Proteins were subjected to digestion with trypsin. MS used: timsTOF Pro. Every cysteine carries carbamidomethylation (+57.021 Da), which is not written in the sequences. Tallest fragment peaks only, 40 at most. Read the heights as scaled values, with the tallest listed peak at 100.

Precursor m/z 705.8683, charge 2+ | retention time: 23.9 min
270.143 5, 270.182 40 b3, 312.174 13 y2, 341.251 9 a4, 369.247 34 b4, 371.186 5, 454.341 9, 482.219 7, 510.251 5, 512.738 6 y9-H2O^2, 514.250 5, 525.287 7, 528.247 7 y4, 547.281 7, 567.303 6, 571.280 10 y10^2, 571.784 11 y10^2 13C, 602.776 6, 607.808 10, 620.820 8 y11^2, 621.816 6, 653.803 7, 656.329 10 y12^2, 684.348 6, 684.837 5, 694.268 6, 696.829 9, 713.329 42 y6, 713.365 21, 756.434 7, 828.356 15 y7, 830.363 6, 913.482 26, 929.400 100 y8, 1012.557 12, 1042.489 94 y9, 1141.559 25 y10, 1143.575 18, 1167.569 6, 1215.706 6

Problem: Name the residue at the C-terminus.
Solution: Residue: arginine (R).

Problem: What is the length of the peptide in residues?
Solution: 13 residues.

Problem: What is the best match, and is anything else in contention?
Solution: VAVVITDGQTDHR (0.99)

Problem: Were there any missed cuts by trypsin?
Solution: No missed sites.